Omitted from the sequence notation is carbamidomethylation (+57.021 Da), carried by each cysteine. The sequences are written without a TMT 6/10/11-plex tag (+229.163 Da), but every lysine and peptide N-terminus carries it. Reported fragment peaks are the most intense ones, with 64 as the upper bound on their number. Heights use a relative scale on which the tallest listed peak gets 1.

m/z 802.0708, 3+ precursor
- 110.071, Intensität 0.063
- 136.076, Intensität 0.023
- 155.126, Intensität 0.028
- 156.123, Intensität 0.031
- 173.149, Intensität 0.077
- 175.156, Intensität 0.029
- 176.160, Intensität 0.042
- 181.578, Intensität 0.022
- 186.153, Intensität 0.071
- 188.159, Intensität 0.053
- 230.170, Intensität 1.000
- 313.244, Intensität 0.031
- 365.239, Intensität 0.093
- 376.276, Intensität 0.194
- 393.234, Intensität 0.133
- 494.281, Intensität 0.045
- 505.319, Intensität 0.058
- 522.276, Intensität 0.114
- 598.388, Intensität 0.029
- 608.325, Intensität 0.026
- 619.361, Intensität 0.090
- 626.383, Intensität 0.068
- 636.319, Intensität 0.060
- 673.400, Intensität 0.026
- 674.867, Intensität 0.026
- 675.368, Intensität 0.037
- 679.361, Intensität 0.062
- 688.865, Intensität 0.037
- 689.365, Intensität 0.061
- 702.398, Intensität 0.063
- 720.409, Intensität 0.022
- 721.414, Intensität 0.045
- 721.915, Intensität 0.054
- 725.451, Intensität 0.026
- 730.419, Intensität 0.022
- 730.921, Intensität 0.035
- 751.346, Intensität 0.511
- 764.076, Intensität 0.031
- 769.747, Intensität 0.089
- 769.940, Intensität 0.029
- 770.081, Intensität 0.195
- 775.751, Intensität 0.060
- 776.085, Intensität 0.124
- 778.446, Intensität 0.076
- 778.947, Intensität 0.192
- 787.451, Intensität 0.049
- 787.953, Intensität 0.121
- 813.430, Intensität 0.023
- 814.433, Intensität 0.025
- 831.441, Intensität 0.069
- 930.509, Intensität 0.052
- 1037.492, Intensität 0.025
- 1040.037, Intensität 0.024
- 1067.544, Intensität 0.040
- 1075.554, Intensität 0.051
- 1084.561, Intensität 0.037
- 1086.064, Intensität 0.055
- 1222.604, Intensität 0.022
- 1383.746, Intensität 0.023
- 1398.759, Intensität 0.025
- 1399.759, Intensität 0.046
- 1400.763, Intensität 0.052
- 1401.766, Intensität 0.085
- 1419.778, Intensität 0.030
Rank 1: YENDPNGKVET[Phospho]NEK
Certainty: 0.99
Mods: phosphorylation on T11
Calculated mass: 2403.1928 Da
Mass error: -0.9 ppm
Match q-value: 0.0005
Protein's organism: Plasmodium falciparum
Precursor neutral mass: 2403.191 Da
Residues the ladder does not order: P5-K8, V9-T11
Peak identities:
ion	m/z
imm(Y)	136.08
intact tag	230.17
a1	365.24
y1	376.28
b1	393.23
a2	494.28
y2	505.32
b2	522.28
a3	608.33
y3	619.36
internal-PNGK	626.38
b3	636.32
b8++	688.87
b8++ iso1	689.37
y4-H3PO4	702.40
internal-PNGKV	725.45
b4	751.35
y10-H3PO4++	778.45
y5-H3PO4	831.44
y6-H3PO4	930.51

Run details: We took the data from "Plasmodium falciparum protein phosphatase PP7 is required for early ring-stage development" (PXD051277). The biological source of the sample is Plasmodium falciparum 3D7. Experimental condition: strain: 3D7 DiCre PP7-HA:loxP; material: schizonts (saponin-lysed parasite pellet); medium: RPMI 1640 with Albumax II in human erythrocytes; extract: SMOAC phosphopeptide enrichment, basic reversed-phase fractionation; tmt channels: vehicle (DMSO) vs rapamycin-induced PP7 disruption, 5 each; fraction: fraction 4. Proteins were cut into peptides with trypsin. Run on Orbitrap Eclipse, fragmented with HCD.